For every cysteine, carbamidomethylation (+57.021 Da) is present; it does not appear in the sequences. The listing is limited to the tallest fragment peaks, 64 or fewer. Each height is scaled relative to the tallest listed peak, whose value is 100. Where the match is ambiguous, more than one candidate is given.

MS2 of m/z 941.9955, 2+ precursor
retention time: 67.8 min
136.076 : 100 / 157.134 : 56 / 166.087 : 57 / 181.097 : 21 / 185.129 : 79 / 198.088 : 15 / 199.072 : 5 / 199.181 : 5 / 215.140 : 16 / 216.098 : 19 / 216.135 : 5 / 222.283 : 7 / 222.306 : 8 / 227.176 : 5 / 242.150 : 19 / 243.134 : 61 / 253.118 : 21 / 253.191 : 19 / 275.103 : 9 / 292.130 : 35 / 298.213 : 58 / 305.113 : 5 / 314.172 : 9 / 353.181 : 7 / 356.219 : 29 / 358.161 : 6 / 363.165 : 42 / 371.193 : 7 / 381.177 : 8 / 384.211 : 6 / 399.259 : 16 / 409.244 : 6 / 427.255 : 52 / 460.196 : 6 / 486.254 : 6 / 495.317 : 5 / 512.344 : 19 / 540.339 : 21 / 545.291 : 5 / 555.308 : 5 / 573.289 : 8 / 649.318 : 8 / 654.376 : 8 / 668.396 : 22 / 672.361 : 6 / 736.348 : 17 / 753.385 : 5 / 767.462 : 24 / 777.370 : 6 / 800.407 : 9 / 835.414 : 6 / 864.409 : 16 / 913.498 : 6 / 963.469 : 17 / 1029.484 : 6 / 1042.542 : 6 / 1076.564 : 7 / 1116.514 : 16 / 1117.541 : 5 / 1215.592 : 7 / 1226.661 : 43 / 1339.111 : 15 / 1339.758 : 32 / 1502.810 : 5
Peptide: ALLELQVSKEDLYQSF (prob. 99%)
Molecular formula: C86H135N19O28
Theoretical neutral mass: 1881.9724 Da
Error: +2.2 ppm
Share of listed intensity explained: 78%
Cleavages seen: 12 of 15
From protein: Elongation factor 2 (SMACR_00852, A0A8S9A7J5)
Protein's organism: Sordaria macrospora
Cleavage: one end was not made by the enzyme
Fragment assignments: imm. Y (136.08), a2 (157.13), y1 (166.09), b2 (185.13), int. QS-H2O (198.09), int. LL-CO (199.18), int. LE-CO (215.14), int. QS (216.10), int. SK (216.14), int. LL (227.18), int. LQ (242.15), int. LE (243.13), y2 (253.12), int. YQ (292.13), b3 (298.21), int. ELQ-H2O (353.18), int. LLE (356.22), int. EDL (358.16), y3-H2O (363.17), int. ELQ (371.19), y3 (381.18), a4 (399.26), b4-H2O (409.24), b4 (427.26), int. KEDL (486.25), a5 (512.34), b5 (540.34), b6 (668.40), b7 (767.46), y8 (1029.48), y9 (1116.51), y10 (1215.59), b11 (1226.66), b12 (1339.76), b13 (1502.81)

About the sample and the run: Biological source: Sordaria macrospora. Sample conditions: genotype: wild type; medium: SWG medium. The peptides come from proteins digested with trypsin. Run on Q Exactive HF, fragmented with HCD.